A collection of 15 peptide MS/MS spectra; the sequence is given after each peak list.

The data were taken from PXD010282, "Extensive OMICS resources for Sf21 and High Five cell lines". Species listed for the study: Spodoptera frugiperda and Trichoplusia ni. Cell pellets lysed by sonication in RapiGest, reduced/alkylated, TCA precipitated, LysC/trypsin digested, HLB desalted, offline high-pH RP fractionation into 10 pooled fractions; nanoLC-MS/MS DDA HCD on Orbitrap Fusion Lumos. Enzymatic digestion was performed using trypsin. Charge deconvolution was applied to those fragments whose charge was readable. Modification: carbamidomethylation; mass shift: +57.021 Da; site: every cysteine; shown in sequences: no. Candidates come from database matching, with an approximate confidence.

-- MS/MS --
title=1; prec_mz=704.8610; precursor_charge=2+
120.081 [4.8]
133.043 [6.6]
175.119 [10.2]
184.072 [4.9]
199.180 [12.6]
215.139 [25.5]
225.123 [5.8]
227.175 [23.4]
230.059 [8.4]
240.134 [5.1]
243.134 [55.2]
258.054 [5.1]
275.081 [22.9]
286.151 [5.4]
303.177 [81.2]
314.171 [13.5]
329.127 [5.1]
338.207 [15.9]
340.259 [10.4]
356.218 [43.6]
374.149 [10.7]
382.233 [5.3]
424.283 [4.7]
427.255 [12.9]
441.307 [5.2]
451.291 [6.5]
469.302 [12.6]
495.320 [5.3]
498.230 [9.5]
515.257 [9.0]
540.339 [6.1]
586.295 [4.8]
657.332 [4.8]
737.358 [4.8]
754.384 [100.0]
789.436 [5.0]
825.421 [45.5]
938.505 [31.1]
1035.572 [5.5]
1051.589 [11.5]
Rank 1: CNVFVLDATLEK (very likely)
Monoisotopic mass: 1407.7068 Da
Bond coverage: 3 of 11
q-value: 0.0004
Order not fixed by the main ion series: C1-N2, F4-V5, L6-K12
Fragment annotation: immonium F (120.081) | a1 (133.043) | b2-NH3 (258.054) | b2 (275.081) | b3 (374.149) | y7 (789.436) | y9 (1035.572)

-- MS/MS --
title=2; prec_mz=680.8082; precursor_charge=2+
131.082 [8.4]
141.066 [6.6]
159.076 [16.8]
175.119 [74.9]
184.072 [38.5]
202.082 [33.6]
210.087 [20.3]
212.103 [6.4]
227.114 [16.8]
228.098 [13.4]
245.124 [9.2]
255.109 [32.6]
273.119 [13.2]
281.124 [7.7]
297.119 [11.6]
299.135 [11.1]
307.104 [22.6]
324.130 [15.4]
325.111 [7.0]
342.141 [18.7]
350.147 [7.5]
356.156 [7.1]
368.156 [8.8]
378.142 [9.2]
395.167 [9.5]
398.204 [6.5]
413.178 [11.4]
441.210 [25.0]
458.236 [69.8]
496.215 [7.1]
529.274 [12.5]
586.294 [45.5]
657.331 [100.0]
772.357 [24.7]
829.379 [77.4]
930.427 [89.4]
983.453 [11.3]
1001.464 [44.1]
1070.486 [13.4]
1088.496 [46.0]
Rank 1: GGSASATGDAGAPADR (near certain)
Monoisotopic mass: 1359.6015 Da
Bond coverage: 11 of 15
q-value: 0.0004
Order not fixed by the main ion series: G1-S3, P13-D15
Fragment annotation: SA-CO internal (131.082) | SA-H2O internal (141.066) | SA internal (159.076) | y1 (175.119) | b3-H2O (184.072) | b3 (202.082) | a4 (245.124) | b4-H2O (255.109) | b4 (273.119) | b5-H2O (342.141) | b6-H2O (413.178) | y4-NH3 (441.210) | y4 (458.236) | y5 (529.274) | y6 (586.294) | y7 (657.331) | y8 (772.357) | y9 (829.379) | y10 (930.427) | y11-H2O (983.453) | y11 (1001.464) | y12-H2O (1070.486) | y12 (1088.496)

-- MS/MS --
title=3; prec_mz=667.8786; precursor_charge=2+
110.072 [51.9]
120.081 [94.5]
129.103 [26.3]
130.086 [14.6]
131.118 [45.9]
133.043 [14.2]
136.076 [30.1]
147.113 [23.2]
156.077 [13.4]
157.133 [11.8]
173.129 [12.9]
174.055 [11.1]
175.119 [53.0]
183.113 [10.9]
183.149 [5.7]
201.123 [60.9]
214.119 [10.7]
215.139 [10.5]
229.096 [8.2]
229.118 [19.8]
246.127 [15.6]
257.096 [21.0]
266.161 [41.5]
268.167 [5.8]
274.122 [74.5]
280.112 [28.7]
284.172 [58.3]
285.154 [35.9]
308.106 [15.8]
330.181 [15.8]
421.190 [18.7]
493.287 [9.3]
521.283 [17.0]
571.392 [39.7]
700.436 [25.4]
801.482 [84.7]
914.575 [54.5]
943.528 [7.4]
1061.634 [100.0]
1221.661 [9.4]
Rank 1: ICFITEGLLLR (near certain)
Monoisotopic mass: 1333.7428 Da
Bond coverage: 7 of 10
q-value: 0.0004
Order not fixed by the main ion series: G7-L10
Fragment annotation: immonium F (120.081) | immonium C(cam) (133.043) | y1 (175.119) | IT internal (215.139) | a2 (246.127) | b2 (274.122) | CF-CO internal (280.112) | CF internal (308.106) | b3 (421.190) | y5 (571.392) | y6 (700.436) | y7 (801.482) | y9 (1061.634) | y10 (1221.661)

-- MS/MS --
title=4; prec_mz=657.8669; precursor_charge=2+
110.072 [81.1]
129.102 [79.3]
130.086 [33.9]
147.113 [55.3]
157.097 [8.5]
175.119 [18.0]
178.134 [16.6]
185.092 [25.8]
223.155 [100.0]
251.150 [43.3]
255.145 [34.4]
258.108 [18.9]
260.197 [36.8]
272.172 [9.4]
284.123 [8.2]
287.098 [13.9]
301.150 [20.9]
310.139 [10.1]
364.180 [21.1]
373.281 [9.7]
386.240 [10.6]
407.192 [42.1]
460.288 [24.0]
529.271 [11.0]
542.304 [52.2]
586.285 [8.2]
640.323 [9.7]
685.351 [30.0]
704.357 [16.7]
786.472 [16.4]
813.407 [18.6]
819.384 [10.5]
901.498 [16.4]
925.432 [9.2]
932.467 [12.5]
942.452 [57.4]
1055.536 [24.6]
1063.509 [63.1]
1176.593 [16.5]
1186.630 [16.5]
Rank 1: KGDIDGVQEIIK (near certain)
Monoisotopic mass: 1313.7191 Da
Bond coverage: 10 of 11
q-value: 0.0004
Order not fixed by the main ion series: G2-D3
Fragment annotation: y1-H2O (129.102) | y1-NH3 (130.086) | y1 (147.113) | y2 (260.197) | b3-NH3 (284.123) | b3 (301.150) | y3 (373.281) | b6 (586.285) | b7 (685.351) | y7 (786.472) | b8 (813.407) | y8 (901.498) | b9-NH3 (925.432) | b9 (942.452) | b10 (1055.536) | y11 (1186.630)

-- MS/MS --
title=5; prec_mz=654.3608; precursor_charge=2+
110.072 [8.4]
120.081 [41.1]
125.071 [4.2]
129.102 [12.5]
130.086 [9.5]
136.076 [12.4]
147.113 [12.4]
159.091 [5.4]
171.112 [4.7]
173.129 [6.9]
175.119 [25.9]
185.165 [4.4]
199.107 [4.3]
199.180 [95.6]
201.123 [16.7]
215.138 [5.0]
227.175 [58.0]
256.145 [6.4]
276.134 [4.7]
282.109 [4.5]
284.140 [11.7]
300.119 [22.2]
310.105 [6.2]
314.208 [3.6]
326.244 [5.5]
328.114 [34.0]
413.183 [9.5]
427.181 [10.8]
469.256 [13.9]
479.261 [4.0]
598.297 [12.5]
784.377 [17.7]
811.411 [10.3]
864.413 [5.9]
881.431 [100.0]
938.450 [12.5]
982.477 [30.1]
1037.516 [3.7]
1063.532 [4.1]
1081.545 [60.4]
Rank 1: LIVTPWEFFR (near certain)
Monoisotopic mass: 1306.7074 Da
Bond coverage: 7 of 9
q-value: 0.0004
Order not fixed by the main ion series: none
Fragment annotation: immonium F (120.081) | immonium W (159.091) | TP-CO internal (171.112) | VT-CO internal (173.129) | y1 (175.119) | TP internal (199.107) | a2 (199.180) | VT internal (201.123) | b2 (227.175) | PW-CO internal (256.145) | PW internal (284.140) | IVT internal (314.208) | b3 (326.244) | PWE internal (413.183) | y3 (469.256) | y4 (598.297) | y5 (784.377) | y6 (881.431) | y7 (982.477) | y8-H2O (1063.532) | y8 (1081.545)

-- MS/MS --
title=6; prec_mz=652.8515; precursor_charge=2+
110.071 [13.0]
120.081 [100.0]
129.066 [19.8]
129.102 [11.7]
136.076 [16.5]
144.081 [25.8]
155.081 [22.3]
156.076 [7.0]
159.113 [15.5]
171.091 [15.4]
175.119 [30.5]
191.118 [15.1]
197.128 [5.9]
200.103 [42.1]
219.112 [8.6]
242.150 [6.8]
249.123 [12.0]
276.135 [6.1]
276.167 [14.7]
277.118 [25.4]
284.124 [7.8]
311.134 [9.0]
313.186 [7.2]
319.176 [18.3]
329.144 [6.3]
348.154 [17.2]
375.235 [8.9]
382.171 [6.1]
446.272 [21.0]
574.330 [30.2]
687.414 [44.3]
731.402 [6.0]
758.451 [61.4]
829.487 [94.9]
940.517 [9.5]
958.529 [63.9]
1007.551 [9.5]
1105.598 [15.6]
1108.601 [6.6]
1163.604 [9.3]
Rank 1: AGAFEAALQAVTR (near certain)
Monoisotopic mass: 1303.6884 Da
Bond coverage: 11 of 12
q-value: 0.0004
Order not fixed by the main ion series: A1-G2
Fragment annotation: immonium F (120.081) | b2 (129.066) | y1 (175.119) | AF-CO internal (191.118) | b3 (200.103) | AF internal (219.112) | LQ internal (242.150) | FE-CO internal (249.123) | GAF internal (276.135) | y2 (276.167) | FE internal (277.118) | ALQ internal (313.186) | AFE internal (348.154) | y3 (375.235) | y4 (446.272) | y5 (574.330) | y6 (687.414) | y7 (758.451) | y8 (829.487) | y9-H2O (940.517) | y9 (958.529) | y10 (1105.598)

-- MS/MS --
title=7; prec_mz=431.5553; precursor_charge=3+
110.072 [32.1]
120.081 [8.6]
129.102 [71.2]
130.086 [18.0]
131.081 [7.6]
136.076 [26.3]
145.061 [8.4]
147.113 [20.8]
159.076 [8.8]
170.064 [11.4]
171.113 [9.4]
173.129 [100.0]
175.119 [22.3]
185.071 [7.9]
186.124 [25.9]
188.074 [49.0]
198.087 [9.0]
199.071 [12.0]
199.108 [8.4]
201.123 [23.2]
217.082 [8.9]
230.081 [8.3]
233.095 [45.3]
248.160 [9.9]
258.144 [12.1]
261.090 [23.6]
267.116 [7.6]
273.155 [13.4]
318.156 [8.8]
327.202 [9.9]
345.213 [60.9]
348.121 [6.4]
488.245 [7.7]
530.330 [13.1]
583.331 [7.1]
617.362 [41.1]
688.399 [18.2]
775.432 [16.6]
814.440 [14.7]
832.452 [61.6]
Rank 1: MESLGSASGKPTK (near certain)
Monoisotopic mass: 1291.6442 Da
Bond coverage: 10 of 12
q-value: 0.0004
Order not fixed by the main ion series: M1-E2, G9-K10
Fragment annotation: y1-H2O (129.102) | y1-NH3 (130.086) | SA-CO internal (131.081) | GS internal (145.061) | y1 (147.113) | SA internal (159.076) | LG internal (171.113) | SL-CO internal (173.129) | GK internal (186.124) | ES-H2O internal (199.071) | PT internal (199.108) | SL internal (201.123) | ES internal (217.082) | a2 (233.095) | y2 (248.160) | SLG internal (258.144) | b2 (261.090) | SGK internal (273.155) | y3-H2O (327.202) | y3 (345.213) | b3 (348.121) | y5 (530.330) | y6 (617.362) | y7 (688.399) | y8 (775.432) | y9-H2O (814.440) | y9 (832.452)

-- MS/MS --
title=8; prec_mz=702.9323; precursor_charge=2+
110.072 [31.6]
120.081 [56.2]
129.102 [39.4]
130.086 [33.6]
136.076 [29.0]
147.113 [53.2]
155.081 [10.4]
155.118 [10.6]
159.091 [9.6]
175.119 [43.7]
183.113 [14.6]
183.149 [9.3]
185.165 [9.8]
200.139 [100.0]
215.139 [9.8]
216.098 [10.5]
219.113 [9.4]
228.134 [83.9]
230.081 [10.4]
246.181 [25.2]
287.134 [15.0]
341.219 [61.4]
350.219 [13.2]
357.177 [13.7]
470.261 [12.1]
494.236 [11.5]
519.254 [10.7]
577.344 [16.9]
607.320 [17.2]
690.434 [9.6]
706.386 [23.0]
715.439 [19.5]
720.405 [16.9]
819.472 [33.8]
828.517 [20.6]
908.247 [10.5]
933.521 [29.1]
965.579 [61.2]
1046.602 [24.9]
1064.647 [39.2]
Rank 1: NLIVHINELLVK (near certain)
Monoisotopic mass: 1403.8500 Da
Bond coverage: 9 of 11
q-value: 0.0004
Order not fixed by the main ion series: N1-L2, N7-E8
Fragment annotation: immonium H (110.072) | y1-H2O (129.102) | y1-NH3 (130.086) | y1 (147.113) | a2 (200.139) | b2 (228.134) | y2 (246.181) | b3 (341.219) | IVH internal (350.219) | INE internal (357.177) | INEL internal (470.261) | HINE internal (494.236) | b5 (577.344) | b6 (690.434) | y6 (715.439) | y7 (828.517) | b8 (933.521) | y8 (965.579) | b9 (1046.602) | y9 (1064.647)

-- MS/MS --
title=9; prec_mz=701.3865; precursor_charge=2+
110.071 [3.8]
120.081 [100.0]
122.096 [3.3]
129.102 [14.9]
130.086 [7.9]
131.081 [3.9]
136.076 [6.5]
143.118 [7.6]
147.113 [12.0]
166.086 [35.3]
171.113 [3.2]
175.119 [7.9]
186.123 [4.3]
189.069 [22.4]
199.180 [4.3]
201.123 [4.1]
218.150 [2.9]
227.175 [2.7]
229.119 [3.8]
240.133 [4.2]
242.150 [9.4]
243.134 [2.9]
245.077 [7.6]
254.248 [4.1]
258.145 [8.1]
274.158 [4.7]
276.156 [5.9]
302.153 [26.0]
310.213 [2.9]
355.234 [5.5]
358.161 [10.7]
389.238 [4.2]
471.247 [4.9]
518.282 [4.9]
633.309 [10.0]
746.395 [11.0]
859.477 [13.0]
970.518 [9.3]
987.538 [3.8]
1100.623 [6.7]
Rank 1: MGILQLIDEIEK (near certain)
Monoisotopic mass: 1400.7585 Da
Bond coverage: 10 of 11
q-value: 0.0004
Order not fixed by the main ion series: M1-G2
Fragment annotation: y1-H2O (129.102) | y1-NH3 (130.086) | y1 (147.113) | b2 (189.069) | y2-H2O (258.145) | a3 (274.158) | y2 (276.156) | b3 (302.153) | ILQ internal (355.234) | IDE internal (358.161) | y3 (389.238) | LIDE internal (471.247) | y4 (518.282) | y5 (633.309) | y6 (746.395) | y7 (859.477) | y8-NH3 (970.518) | y8 (987.538) | y9 (1100.623)

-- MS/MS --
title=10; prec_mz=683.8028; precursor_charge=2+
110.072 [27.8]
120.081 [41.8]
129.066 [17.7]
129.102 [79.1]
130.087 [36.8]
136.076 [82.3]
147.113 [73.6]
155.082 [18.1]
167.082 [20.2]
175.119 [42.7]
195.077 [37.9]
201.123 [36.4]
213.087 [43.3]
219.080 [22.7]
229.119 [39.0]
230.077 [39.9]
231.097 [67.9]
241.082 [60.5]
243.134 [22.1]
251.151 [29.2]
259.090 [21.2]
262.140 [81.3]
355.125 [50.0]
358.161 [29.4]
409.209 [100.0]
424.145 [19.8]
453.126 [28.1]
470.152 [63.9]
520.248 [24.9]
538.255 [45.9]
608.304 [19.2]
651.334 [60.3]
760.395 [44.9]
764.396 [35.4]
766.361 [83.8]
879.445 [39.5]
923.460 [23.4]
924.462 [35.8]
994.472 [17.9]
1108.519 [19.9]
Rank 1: EENDLDLEFDK (near certain)
Monoisotopic mass: 1365.5936 Da
Bond coverage: 9 of 10
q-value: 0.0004
Order not fixed by the main ion series: none
Fragment annotation: immonium F (120.081) | y1-H2O (129.102) | y1-NH3 (130.087) | y1 (147.113) | DL-CO internal (201.123) | DL internal (229.119) | ND internal (230.077) | a2 (231.097) | b2-H2O (241.082) | LE internal (243.134) | b2 (259.090) | y2 (262.140) | b3-H2O (355.125) | DLE internal (358.161) | y3 (409.209) | b4-H2O (470.152) | y4 (538.255) | y5 (651.334) | y6 (766.361) | y7 (879.445) | y8 (994.472) | y9 (1108.519)

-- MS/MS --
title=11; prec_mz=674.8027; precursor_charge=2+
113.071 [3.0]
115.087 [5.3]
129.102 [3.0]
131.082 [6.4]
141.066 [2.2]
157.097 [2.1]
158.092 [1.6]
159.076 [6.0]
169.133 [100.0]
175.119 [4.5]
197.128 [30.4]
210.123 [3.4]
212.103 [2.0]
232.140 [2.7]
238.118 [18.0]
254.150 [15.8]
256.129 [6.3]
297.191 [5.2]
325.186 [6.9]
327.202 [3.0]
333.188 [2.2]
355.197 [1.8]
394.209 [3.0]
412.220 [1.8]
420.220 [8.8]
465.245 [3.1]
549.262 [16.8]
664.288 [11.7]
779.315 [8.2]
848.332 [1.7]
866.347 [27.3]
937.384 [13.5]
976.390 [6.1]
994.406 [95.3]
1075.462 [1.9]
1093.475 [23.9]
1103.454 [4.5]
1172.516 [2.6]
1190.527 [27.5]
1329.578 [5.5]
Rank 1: GTPVGASDDESTGR (near certain)
Monoisotopic mass: 1347.5903 Da
Bond coverage: 12 of 13
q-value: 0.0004
Order not fixed by the main ion series: G1-T2
Fragment annotation: VG-CO internal (129.102) | a2 (131.082) | b2-H2O (141.066) | VG internal (157.097) | y1-NH3 (158.092) | b2 (159.076) | PV-CO internal (169.133) | y1 (175.119) | PV internal (197.128) | y2 (232.140) | b3-H2O (238.118) | PVG internal (254.150) | b3 (256.129) | PVGA internal (325.186) | a4 (327.202) | y3 (333.188) | b4 (355.197) | b5-H2O (394.209) | b5 (412.220) | y4 (420.220) | b6-H2O (465.245) | y5 (549.262) | y6 (664.288) | y7 (779.315) | y8-H2O (848.332) | y8 (866.347) | y9 (937.384) | y10-H2O (976.390) | y10 (994.406) | y11-H2O (1075.462) | y11 (1093.475) | y12-H2O (1172.516) | y12 (1190.527)

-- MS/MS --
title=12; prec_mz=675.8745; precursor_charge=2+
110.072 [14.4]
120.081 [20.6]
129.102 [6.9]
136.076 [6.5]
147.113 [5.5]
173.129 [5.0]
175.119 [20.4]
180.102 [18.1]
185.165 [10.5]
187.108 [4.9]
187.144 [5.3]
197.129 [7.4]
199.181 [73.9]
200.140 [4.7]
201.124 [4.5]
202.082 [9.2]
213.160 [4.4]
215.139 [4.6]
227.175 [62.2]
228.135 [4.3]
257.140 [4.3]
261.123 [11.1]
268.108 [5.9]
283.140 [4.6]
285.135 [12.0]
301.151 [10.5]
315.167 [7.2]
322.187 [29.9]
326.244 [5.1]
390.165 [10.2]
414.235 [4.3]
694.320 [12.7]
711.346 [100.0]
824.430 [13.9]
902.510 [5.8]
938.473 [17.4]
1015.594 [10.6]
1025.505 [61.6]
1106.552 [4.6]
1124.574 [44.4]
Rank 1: LLVSNIPYEFR (near certain)
Monoisotopic mass: 1349.7343 Da
Bond coverage: 7 of 10
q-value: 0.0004
Order not fixed by the main ion series: P7-E9
Fragment annotation: immonium F (120.081) | immonium Y (136.076) | y1 (175.119) | LV-CO internal (185.165) | VS internal (187.108) | a2 (199.181) | NI-CO internal (200.140) | SN internal (202.082) | LV internal (213.160) | b2 (227.175) | NI internal (228.135) | PY internal (261.123) | VSN-H2O internal (283.140) | VSN internal (301.151) | SNI internal (315.167) | y2 (322.187) | b3 (326.244) | PYE internal (390.165) | LVSN internal (414.235) | y5-NH3 (694.320) | y5 (711.346) | y6 (824.430) | y7 (938.473) | y8 (1025.505) | y9 (1124.574)

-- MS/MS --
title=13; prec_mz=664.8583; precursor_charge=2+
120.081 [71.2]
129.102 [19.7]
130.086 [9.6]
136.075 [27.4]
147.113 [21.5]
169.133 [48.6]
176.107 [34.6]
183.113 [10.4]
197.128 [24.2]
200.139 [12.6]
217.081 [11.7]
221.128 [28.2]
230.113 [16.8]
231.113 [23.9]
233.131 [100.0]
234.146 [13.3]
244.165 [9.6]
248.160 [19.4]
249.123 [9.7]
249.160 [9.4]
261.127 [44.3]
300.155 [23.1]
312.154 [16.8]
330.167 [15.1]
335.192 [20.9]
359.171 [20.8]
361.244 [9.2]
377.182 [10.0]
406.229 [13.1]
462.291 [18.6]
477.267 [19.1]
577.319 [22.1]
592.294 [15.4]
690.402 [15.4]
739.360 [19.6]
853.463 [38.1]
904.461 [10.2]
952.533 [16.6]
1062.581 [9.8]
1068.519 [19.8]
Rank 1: FTQVYIDTLTK (near certain)
Monoisotopic mass: 1327.7024 Da
Bond coverage: 9 of 10
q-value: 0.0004
Order not fixed by the main ion series: F1-T2
Fragment annotation: immonium F (120.081) | y1-H2O (129.102) | y1-NH3 (130.086) | immonium Y (136.075) | y1 (147.113) | DT internal (217.081) | a2 (221.128) | TQ internal (230.113) | b2-H2O (231.113) | y2 (248.160) | b2 (249.123) | IDT-H2O internal (312.154) | IDT internal (330.167) | b3-H2O (359.171) | y3 (361.244) | b3 (377.182) | y4 (462.291) | y5 (577.319) | y6 (690.402) | y7 (853.463) | y8 (952.533) | y9-H2O (1062.581)

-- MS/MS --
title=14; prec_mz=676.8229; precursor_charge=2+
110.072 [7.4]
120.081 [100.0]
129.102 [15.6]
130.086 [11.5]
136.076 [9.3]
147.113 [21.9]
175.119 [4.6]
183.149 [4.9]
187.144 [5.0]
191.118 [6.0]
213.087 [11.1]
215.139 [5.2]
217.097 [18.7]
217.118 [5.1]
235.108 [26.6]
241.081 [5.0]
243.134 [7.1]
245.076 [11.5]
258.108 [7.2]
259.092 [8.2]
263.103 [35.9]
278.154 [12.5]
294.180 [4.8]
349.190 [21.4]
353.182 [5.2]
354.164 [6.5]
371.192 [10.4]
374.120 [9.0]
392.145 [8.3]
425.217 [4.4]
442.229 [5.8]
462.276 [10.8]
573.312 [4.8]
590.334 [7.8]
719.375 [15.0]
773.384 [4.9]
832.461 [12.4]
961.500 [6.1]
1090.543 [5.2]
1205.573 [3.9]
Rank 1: FDEELEQIAMK (near certain)
Monoisotopic mass: 1351.6330 Da
Bond coverage: 10 of 10
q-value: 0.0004
Order not fixed by the main ion series: none
Fragment annotation: immonium F (120.081) | y1-H2O (129.102) | y1-NH3 (130.086) | y1 (147.113) | EL-CO internal (215.139) | a2 (235.108) | EE-H2O internal (241.081) | EL internal (243.134) | DE internal (245.076) | EQ internal (258.108) | EE internal (259.092) | b2 (263.103) | y2 (278.154) | y3 (349.190) | LEQ-H2O internal (353.182) | LEQ internal (371.192) | DEE internal (374.120) | b3 (392.145) | EQIA internal (442.229) | y4 (462.276) | y5-NH3 (573.312) | y5 (590.334) | y6 (719.375) | y7 (832.461) | y8 (961.500) | y9 (1090.543) | y10 (1205.573)

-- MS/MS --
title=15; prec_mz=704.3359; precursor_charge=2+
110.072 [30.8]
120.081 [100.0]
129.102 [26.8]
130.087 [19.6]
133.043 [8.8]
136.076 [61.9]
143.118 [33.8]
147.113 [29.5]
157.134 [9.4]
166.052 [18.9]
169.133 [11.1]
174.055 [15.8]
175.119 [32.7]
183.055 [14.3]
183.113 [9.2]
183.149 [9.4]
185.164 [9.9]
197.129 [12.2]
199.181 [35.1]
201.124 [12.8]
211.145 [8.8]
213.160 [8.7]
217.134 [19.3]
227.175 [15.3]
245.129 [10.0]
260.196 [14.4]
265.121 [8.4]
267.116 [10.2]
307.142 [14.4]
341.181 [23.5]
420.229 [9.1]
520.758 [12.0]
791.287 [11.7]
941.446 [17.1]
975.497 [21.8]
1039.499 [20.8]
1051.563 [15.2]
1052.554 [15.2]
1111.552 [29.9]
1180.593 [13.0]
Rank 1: (pyro)-QSGIPFM(ox)EVLCK (very likely)
Monoisotopic mass: 1406.6574 Da
Bond coverage: 4 of 11
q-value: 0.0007
Order not fixed by the main ion series: Q1-I4, P5-V9
Fragment annotation: immonium F (120.081) | y1-H2O (129.102) | y1-NH3 (130.087) | immonium C(cam) (133.043) | y1 (147.113) | y2 (307.142) | y3 (420.229) | y8-CH4SO (975.497) | y8 (1039.499)